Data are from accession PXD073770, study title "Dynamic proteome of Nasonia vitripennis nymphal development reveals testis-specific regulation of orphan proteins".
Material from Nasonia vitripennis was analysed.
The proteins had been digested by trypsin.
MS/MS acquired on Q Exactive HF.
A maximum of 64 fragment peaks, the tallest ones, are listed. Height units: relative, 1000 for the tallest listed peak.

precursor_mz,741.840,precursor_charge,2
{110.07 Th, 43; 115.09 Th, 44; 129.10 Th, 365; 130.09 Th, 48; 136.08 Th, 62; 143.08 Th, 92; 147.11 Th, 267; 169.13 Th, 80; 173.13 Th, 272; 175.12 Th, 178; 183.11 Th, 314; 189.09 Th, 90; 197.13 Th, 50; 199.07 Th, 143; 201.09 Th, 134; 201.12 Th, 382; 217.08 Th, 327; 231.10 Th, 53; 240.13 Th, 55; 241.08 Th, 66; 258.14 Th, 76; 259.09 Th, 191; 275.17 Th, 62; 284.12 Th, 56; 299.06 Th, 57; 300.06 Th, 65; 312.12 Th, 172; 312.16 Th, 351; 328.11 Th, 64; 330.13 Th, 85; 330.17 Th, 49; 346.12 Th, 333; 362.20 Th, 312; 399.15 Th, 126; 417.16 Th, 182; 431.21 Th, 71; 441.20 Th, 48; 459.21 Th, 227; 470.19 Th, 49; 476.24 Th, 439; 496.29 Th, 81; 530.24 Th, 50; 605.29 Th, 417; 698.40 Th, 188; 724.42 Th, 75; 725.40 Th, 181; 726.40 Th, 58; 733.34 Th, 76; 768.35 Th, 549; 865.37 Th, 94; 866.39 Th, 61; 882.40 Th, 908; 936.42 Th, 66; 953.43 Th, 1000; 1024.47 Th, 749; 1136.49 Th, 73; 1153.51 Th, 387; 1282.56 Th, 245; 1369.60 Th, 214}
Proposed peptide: LSEEAANYENSQK, near certain, 99%
Elemental formula: C61H95N17O26; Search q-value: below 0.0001; Measured neutral mass: 1481.665 Da; Stretches of unproven order: none
Identified fragments: 115.09 [internal AA-CO], 129.10 [y(1)-H2O+], 130.09 [y(1)-NH3+], 136.08 [imm. Y], 143.08 [internal AA], 147.11 [y(1)+], 173.13 [a(2)+], 183.11 [b(2)-H2O+], 189.09 [internal SE-CO], 199.07 [internal SE-H2O], 201.09 [internal EA], 201.12 [b(2)+], 217.08 [internal SE], 231.10 [internal EE-CO], 241.08 [internal EE-H2O], 258.14 [y(2)-NH3+], 259.09 [internal EE], 275.17 [y(2)+], 312.12 [internal EEA-H2O], 312.16 [b(3)-H2O+], 328.11 [internal SEE-H2O], 330.13 [internal EEA], 330.17 [b(3)+], 346.12 [internal SEE], 362.20 [y(3)+], 417.16 [internal SEEA], 431.21 [a(4)+], 441.20 [b(4)-H2O+], 459.21 [b(4)+], 476.24 [y(4)+], 530.24 [b(5)+], 605.29 [y(5)+], 733.34 [p-NH3++], 768.35 [y(6)+], 865.37 [y(7)-NH3+], 882.40 [y(7)+], 936.42 [y(8)-NH3+], 953.43 [y(8)+], 1024.47 [y(9)+], 1136.49 [y(10)-NH3+], 1153.51 [y(10)+], 1282.56 [y(11)+], 1369.60 [y(12)+]